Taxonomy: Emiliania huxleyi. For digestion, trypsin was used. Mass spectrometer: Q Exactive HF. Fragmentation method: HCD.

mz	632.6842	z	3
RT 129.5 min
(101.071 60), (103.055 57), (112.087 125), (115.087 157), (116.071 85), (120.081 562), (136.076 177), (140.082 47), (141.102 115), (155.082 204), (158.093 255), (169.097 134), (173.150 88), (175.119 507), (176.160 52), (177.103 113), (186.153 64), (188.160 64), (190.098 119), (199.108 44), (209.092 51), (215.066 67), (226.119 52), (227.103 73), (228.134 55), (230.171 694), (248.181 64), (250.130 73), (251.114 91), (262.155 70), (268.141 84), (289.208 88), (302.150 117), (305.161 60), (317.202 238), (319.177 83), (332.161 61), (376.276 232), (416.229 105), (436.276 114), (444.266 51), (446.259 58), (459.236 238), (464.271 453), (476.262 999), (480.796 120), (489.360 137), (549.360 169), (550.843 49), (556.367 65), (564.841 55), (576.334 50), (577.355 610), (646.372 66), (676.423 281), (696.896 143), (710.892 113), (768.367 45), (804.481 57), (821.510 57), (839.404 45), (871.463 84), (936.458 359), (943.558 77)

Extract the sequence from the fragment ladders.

The precursor ion (m/z 632.6842, charge 3+) has a neutral mass of 1895.031 Da.

y ladder as read from the C-terminus, with water plus a proton (19.018) as the base:
y1 175.119: +156.101 = R
y? 476.262: +301.143 = a stretch of undetermined residues
y? 768.367: +292.105 = a gap consistent with E + Y
y? 839.404: +71.037 = A
y? 936.458: +97.054 = P
Between the last y ion and the whole peptide (MH+): 959.58 = a stretch of undetermined residues

The b series is read from the N-terminus and starts from a proton (1.007):
b1 317.202: +316.195 = S with the terminal +229.16
b2 464.271: +147.069 = F
b3 577.355: +113.084 = L/I
b4 676.423: +99.068 = V
b5 804.481: +128.058 = Q

Joining the ladders at b 804.481 and y 936.458: 156.11 = R

Reading, N- to C-terminus: (+229.16)-SFLVQRPA[292.105][301.143]R (unresolved stretches are given as masses). Each L may be isoleucine.

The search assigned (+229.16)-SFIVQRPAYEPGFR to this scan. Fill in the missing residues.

YE weighs 292.106, for the gap of 292.105.
PGF weighs 301.143, for the gap of 301.143.
Total: 1895.026 Da calculated, 1895.031 Da from the precursor.

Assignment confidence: high
Identified fragments:
476.262 y4
230.171 whole tag
577.355 b3
120.081 immonium F
175.119 y1
464.271 b2
936.458 y8
676.423 b4
158.093 y1-NH3
317.202 b1
459.236 y4-NH3
155.082 int PG
136.076 immonium Y
549.360 a3
169.097 int PA
112.087 immonium R-NH3
480.796 b6++
302.150 int PGF
141.102 int PA-CO
436.276 a2
710.892 b10++
289.208 a1
943.558 b6-NH3
227.103 int EP
646.372 b9++
332.161 int PAY
305.161 y2-NH3
101.071 immonium Q
446.259 b2-H2O
804.481 b5
564.841 b8++
228.134 int VQ
209.092 int EP-H2O
768.367 y6
839.404 y7
199.108 int EP-CO